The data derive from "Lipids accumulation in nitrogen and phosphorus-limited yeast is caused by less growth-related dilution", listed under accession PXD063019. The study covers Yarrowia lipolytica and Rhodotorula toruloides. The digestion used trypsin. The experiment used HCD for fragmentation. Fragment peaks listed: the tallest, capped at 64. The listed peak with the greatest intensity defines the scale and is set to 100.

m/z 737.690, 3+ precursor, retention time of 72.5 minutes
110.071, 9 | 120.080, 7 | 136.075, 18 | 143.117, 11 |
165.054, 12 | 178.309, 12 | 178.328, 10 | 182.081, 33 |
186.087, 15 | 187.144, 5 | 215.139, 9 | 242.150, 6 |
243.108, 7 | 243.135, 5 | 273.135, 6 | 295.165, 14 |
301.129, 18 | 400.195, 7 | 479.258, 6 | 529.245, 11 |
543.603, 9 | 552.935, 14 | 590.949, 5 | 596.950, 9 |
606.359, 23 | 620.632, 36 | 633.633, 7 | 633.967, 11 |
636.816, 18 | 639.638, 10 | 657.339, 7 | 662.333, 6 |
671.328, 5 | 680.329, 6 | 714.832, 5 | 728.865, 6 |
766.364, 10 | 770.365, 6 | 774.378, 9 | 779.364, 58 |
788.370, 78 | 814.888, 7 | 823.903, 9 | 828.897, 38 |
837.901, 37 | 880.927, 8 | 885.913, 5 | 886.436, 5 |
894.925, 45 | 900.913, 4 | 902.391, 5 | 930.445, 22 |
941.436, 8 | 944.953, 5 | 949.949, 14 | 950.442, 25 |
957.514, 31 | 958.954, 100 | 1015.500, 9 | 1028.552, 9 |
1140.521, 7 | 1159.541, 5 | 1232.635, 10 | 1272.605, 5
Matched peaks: 182.081 y1 +Y, 295.165 y2 +L, 301.129 b2 +HY, 400.195 b3 +V, 529.245 b4 +E, 657.339 b5 +K, 1159.541 b9, 636.816 b10(2+) +L, 680.329 b11(2+) +S, 788.370 b13(2+) +DT, 837.901 b14(2+) +V, 894.925 b15(2+) +N, 930.445 b16(2+) +A, 958.954 b17(2+) +G, 1015.500 b18(2+) +L, 671.328 b11-H2O(2+), 779.364 b13-H2O(2+), 828.897 b14-H2O(2+), 885.913 b15-H2O(2+), 949.949 b17-H2O(2+), 950.442 b17-NH3(2+), 273.135 a2, 186.087 int. NA, 242.150 int. AGL, 243.108 int. NAG, 110.071 H immonium, 120.080 F immonium, 136.075 Y immonium
ID: HYVEKPEEFLSDTVNAGLY
Reliability: firm, 99%
Elemental formula: C101H147N23O33 | Intensity explained: 64% | Backbone bonds with an ion: 13 of 18 | Neutral mass: 2210.048 Da | Residues whose order the peaks leave open: H1-Y2, P6-F9, D12-T13